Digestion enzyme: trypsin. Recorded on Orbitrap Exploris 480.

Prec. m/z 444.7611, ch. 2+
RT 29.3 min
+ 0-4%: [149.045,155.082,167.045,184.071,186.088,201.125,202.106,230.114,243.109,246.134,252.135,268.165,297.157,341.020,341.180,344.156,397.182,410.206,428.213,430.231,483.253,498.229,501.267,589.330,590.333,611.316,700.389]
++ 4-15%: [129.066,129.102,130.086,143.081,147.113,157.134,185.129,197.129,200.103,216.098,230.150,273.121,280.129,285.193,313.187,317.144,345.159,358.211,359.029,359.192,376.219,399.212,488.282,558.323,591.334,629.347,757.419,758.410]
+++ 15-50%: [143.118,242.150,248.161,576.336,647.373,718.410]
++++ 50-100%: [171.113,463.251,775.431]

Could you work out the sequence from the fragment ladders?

With m/z 444.7611 and charge 2+, the precursor has a neutral mass of 887.508 Da.

y ladder (C-terminus first), start = water + proton (19.018):
y1 147.113: +128.095 = K
y2 248.161: +101.048 = T
y3 376.219: +128.058 = Q
y4 463.251: +87.032 = S
y5 576.336: +113.085 = L/I
y6 647.373: +71.037 = A
y7 718.410: +71.037 = A
y8 775.431: +57.021 = G
Gap from the last y ion to MH+: 113.08 = L/I

The b ions, taken from the N-terminus, build up from a proton (1.007):
b2 171.113: +170.106 = possibly A + V, or G + L/I (order not shown)
b3 242.150: +71.037 = A
b4 313.187: +71.037 = A

Match = LGAAISQTK, mass (calc.) = 887.508 Da. The masses do not tell L from I, so that choice is not read from the ladders.

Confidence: very high
Fragment annotation:
* 129.066 = internal GA
* 129.102 = y1-18
* 130.086 = y1-17
* 143.081 = internal AA
* 143.118 = a2
* 147.113 = y1
* 157.134 = internal AI-28
* 171.113 = b2
* 185.129 = internal AI
* 200.103 = internal GAA
* 201.125 = internal IS
* 216.098 = internal SQ
* 230.114 = internal QT
* 230.150 = y2-18
* 242.150 = b3
* 248.161 = y2
* 285.193 = a4
* 313.187 = b4
* 317.144 = internal SQT
* 358.211 = y3-18
* 359.192 = y3-17
* 376.219 = y3
* 430.231 = internal ISQT
* 463.251 = y4
* 558.323 = y5-18
* 576.336 = y5
* 647.373 = y6
* 718.410 = y7
* 757.419 = y8-18
* 758.410 = y8-17
* 775.431 = y8